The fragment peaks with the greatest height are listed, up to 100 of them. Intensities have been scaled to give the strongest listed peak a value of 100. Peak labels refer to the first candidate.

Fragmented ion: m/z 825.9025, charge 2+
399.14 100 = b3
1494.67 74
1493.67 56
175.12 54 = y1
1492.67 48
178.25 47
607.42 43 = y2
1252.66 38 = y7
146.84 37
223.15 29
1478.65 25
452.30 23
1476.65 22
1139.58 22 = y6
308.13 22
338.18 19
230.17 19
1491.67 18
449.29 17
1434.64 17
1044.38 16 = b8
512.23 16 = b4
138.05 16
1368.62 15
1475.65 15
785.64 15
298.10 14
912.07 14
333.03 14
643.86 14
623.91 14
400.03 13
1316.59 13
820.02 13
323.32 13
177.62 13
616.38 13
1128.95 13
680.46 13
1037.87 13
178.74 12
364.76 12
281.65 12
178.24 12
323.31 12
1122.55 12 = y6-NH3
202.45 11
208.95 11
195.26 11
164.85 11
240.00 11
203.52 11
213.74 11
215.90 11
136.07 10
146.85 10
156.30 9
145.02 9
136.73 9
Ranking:
* TC[Carbamidomethyl]HIQEC[Carbamidomethyl]DK[TMTpro]R 55%
* none of these 45%
Neutral mass: 1649.790 Da

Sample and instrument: Taxonomy: Homo sapiens. Sample conditions: strain: IMR-90; material: lung fibroblast culture supernatant (secretome); method: TMT multiplexed, Orbitrap Fusion Lumos; extract: tryptic peptides. Peptides were produced with trypsin as the protease.